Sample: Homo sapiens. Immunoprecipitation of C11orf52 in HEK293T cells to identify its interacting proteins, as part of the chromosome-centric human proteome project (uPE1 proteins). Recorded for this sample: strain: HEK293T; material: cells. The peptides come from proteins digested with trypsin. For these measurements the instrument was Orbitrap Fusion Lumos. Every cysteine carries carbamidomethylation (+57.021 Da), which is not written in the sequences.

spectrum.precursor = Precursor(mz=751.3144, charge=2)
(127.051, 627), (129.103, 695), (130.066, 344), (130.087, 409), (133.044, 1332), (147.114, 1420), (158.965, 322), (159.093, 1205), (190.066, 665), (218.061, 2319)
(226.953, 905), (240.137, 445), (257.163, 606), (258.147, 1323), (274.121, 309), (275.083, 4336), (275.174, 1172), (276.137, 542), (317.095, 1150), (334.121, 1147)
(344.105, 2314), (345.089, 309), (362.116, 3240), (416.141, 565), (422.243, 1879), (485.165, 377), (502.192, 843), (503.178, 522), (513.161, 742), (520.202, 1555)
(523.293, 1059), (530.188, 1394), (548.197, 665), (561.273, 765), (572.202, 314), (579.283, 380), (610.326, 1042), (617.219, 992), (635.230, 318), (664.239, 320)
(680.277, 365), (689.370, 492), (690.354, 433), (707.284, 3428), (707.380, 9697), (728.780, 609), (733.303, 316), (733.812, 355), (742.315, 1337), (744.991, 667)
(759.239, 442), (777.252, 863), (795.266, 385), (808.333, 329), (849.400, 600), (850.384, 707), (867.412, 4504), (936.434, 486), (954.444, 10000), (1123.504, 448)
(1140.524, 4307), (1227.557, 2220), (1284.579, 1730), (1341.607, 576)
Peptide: CGGSWSCPSTFQK (very strong, 99%)
Precursor mass error: +1.1 ppm
Backbone bonds with an ion: 12 of 12
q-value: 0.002
Termini: one end was not made by the enzyme
Residues the ladder does not order: none
Fragment matches: 954.444 (y8+) | 707.380 (y6+) | 867.412 (y7+) | 275.083 (b3+) | 1140.524 (y9+) | 362.116 (b4+) | 218.061 (b2+) | 344.105 (b4-H2O+) | 1227.557 (y10+) | 422.243 (y3+) | 1284.579 (y11+) | 520.202 (a5+) | 147.114 (y1+) | 530.188 (b5-H2O+) | 742.315 (p-H2O++) | 133.044 (a1+) | 258.147 (y2-NH3+) | 159.093 (immonium W) | 275.174 (y2+) | 334.121 (a4+) | 523.293 (y4+) | 610.326 (y5+) | 617.219 (b6-H2O+) | 777.252 (b7-H2O+) | 561.273 (internal PSTFQ) | 850.384 (y7-NH3+) | 129.103 (y1-H2O+) | 548.197 (b5+) | 190.066 (a2+) | 257.163 (y2-H2O+) | 849.400 (y7-H2O+) | 1341.607 (y12+) | 276.137 (internal FQ) | 689.370 (y6-H2O+) | 936.434 (y8-H2O+) | 1123.504 (y9-NH3+) | 690.354 (y6-NH3+) | 130.087 (y1-NH3+) | 795.266 (b7+) | 635.230 (b6+) | 274.121 (internal SW)